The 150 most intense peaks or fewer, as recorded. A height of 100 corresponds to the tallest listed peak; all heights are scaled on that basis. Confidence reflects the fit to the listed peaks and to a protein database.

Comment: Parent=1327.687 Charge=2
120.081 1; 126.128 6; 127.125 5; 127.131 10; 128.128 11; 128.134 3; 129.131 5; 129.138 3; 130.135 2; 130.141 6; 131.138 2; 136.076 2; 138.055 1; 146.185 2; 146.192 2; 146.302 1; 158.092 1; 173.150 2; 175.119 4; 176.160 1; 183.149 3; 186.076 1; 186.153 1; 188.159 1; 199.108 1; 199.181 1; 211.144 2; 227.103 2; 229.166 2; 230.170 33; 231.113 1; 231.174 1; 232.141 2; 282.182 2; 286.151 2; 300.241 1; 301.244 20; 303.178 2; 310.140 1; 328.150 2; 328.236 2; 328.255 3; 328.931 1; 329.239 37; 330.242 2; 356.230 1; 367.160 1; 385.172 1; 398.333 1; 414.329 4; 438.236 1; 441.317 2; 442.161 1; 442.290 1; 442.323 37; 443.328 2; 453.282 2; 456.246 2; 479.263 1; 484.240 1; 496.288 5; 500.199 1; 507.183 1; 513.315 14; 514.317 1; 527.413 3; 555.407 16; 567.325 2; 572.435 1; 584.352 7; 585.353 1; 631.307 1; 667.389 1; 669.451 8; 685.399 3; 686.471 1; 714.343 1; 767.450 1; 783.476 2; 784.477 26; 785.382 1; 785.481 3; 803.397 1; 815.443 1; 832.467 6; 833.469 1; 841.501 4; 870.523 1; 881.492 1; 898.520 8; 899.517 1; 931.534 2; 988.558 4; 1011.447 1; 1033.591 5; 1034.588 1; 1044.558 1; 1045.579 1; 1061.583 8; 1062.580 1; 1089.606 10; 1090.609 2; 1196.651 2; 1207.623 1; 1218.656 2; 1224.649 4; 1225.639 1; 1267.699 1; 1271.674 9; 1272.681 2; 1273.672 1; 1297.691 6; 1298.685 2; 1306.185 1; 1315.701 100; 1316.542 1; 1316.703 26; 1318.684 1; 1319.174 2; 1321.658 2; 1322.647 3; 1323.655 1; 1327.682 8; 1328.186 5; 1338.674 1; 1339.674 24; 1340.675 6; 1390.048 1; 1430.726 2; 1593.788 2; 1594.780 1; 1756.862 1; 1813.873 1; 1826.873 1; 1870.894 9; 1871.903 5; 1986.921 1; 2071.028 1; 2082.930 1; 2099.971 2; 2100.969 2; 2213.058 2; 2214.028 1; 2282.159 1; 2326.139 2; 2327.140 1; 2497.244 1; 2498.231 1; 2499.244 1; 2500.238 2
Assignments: 175.119 [y1 +R], 232.141 [y2 +G], 303.178 [y3 +A], 513.315 [y5 +PL], 584.352 [y6 +A], 685.399 [y7 +T], 832.467 [y8 +F], 931.534 [y9 +V], 988.558 [y10 +G], 1089.606 [y11 +T], 1218.656 [y12 +E], 1315.701 [y13 +P], 1430.726 [y14 +D], 1593.788 [y15 +Y], 1756.862 [y16 +Y], 1813.873 [y17 +G], 1870.894 [y18 +G], 2099.971 [y20 +ND], 2213.058 [y21 +L], 2326.139 [y22 +L], 329.239 [b1 +(+229.16)-V], 442.323 [b2 +L], 555.407 [b3 +L], 669.451 [b4 +N], 784.477 [b5 +D], 841.501 [b6 +G], 898.520 [b7 +G], 1061.583 [b8 +Y], 1224.649 [b9 +Y], 1339.674 [b10 +D], 2071.028 [b17], 158.092 [y1-17], 286.151 [y3-17], 496.288 [y5-17], 567.325 [y6-17], 667.389 [y7-18], 815.443 [y8-17], 1297.691 [y13-18], 2082.930 [y20-17], 767.450 [b5-17], 881.492 [b7-17], 1044.558 [b8-17], 1207.623 [b9-17], 1321.658 [b10-18], 1322.647 [b10-17], 301.244 [a1], 414.329 [a2], 527.413 [a3], 870.523 [a7], 1033.591 [a8], 1196.651 [a9], 1318.684 [p-18^2], 1327.682 [p^2], 183.149 [int(PL-28)], 199.108 [int(PE-28)], 211.144 [int(PL)], 227.103 [int(PE)], 282.182 [int(APL)], 310.140 [int(PET-18)], 328.150 [int(PET)], 385.172 [int(PETG)], 442.161 [int(YYD)], 456.246 [int(LLND)], 484.240 [int(PETGV)], 631.307 [int(PETGVF)], 120.081 [immonium F], 136.076 [immonium Y], 230.170 [cleaved tag], 126.128 [reporter ion], 127.125 [reporter ion], 127.131 [reporter ion], 128.128 [reporter ion], 128.134 [reporter ion], 129.131 [reporter ion], 129.138 [reporter ion], 130.135 [reporter ion], 130.141 [reporter ion], 131.138 [reporter ion], 231.174 [cleaved tag+i], 330.242 [b1+i], 443.328 [b2+i], 514.317 [y5+i], 585.353 [y6+i], 785.481 [b5+i], 833.469 [y8+i], 899.517 [b7+i], 1034.588 [a8+i], 1062.580 [b8+i], 1090.609 [y11+i], 1298.685 [y13-18+i], 1316.703 [y13+i], 1319.174 [p-18^2+i], 1323.655 [b10-17+i], 1328.186 [p^2+i], 1340.675 [b10+i], 1594.780 [y15+i], 1871.903 [y18+i], 2100.969 [y20+i], 2327.140 [y22+i]
Likeliest peptide: (+229.16)-VLLNDGGYYDPETGVFTAPLAGR
P(correct): 99%
Modifications: a TMT 6/10/11-plex tag on the N-terminus | Theoretical neutral mass: 2653.3591 Da | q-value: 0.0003 | Precursor neutral mass: 2653.359 Da

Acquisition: Sample source (organism): Homo sapiens. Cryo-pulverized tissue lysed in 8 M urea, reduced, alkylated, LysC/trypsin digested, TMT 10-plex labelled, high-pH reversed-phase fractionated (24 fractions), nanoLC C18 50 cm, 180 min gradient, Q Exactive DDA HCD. Conditions of this sample: material: lung tissue; clinical group: never-smoker lung adenocarcinoma without EGFR or ALK alteration; extract: tryptic peptides, high-pH reversed-phase fraction, global proteome; fraction: 22. enzyme=trypsin. MS2 spectra: HCD, acquired on Q Exactive.